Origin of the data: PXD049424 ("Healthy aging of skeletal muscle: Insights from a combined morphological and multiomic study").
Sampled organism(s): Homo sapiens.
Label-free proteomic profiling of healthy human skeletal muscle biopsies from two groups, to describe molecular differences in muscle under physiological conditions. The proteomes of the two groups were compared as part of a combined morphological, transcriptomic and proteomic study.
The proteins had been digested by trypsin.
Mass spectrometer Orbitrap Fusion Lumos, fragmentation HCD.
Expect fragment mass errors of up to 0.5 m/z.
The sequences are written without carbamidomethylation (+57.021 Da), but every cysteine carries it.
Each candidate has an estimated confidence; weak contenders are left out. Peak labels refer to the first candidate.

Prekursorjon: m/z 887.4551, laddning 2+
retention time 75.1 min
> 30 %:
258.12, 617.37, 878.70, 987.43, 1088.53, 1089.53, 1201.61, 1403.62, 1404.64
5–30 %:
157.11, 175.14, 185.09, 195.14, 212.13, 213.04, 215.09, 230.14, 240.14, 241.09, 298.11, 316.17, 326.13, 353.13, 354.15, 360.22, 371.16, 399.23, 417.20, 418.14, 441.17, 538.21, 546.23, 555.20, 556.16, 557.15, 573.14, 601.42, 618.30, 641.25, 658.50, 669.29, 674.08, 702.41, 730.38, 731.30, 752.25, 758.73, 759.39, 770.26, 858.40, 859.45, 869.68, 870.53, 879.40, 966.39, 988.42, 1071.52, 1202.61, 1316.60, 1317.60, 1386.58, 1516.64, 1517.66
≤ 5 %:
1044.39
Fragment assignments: y(1) +R (175.14) | y(3) +GK (360.22) | y(4) +G (417.20) | y(5) +E (546.23) | y(6) +A (617.37) | y(7) +I (730.38) | y(8) +Q (858.40) | y(9) +E (987.43) | y(10) +T (1088.53) | y(11) +L (1201.61) | y(11)++ (601.42) | y(12) +D (1316.60) | y(13) +S (1403.62) | y(13)++ (702.41) | y(14) +I (1516.64) | y(14)++ (758.73) | b(2) +QE (258.12) | b(3) +I (371.16) | b(5) +SD (573.14) | b(9) (1044.39) | y(1)-H2O (157.11) | y(4)-H2O (399.23) | y(10)-NH3 (1071.52) | b(2)-H2O (240.14) | b(3)-H2O (353.13) | b(3)-NH3 (354.15) | b(4)-NH3 (441.17) | b(5)-H2O (555.20) | b(5)-NH3 (556.16) | b(6)-NH3 (669.29) | b(7)-NH3 (770.26) | a(2) (230.14) | a(7) (759.39) | precursor-H2O++ (878.70) | precursor-NH3++ (879.40) | y(4) isotope (418.14) | b(5)-NH3 isotope (557.15) | y(6) isotope (618.30) | y(7) isotope (731.30) | y(8) isotope (859.45) | y(9) isotope (988.42) | y(10) isotope (1089.53) | y(11) isotope (1202.61) | y(12) isotope (1317.60) | y(13) isotope (1404.64) | y(14) isotope (1517.66)
Peptide: QEISDLTEQIAEGGKR, 0.99
Modifications: none
Formula: C73H124N22O29
Theoretical neutral mass: 1772.8905 Da
Share of listed intensity explained: 87%
Cleavages seen: 13 of 15
Measured neutral mass: 1772.896 Da
Specificity: one end was not made by the enzyme
Residues the ladder does not order: Q1-E2, G14-K15